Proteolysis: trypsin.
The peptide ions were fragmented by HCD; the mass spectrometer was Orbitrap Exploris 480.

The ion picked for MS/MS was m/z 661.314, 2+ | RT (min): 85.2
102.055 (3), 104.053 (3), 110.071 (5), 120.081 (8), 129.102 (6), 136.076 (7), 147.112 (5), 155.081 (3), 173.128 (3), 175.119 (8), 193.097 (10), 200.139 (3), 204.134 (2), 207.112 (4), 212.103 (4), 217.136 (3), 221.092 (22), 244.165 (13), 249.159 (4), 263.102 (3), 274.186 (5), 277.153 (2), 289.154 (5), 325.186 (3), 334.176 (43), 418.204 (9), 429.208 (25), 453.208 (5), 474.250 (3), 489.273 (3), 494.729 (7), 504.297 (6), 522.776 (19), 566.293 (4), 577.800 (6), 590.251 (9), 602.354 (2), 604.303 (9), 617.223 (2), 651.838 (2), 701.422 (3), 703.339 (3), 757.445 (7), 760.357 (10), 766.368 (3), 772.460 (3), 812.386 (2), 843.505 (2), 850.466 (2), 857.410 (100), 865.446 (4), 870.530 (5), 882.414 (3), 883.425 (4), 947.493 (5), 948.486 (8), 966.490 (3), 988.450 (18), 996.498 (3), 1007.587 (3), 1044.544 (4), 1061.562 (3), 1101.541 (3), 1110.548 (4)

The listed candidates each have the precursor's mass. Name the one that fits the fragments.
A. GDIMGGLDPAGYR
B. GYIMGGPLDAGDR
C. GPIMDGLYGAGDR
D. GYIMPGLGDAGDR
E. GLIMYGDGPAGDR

The answer is GYIMPGLGDAGDR, option D. Match counts for b and y ions: 1 for A, 9 for B, 3 for C, 12 for D and 2 for E.

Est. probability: 99%
Annotated peaks: 104.053 Imm-M | 136.076 Imm-Y | 155.081 PG internal | 175.119 y1 | 193.097 a2 | 221.092 b2 | 249.159 YI-CO internal | 277.153 YI internal | 325.186 PGLG internal | 334.176 b3 | 418.204 y4 | 429.208 y9^2+ | 494.729 y10^2+ | 590.251 y6 | 703.339 y7 | 760.357 y8 | 857.410 y9 | 988.450 y10 | 1101.541 y11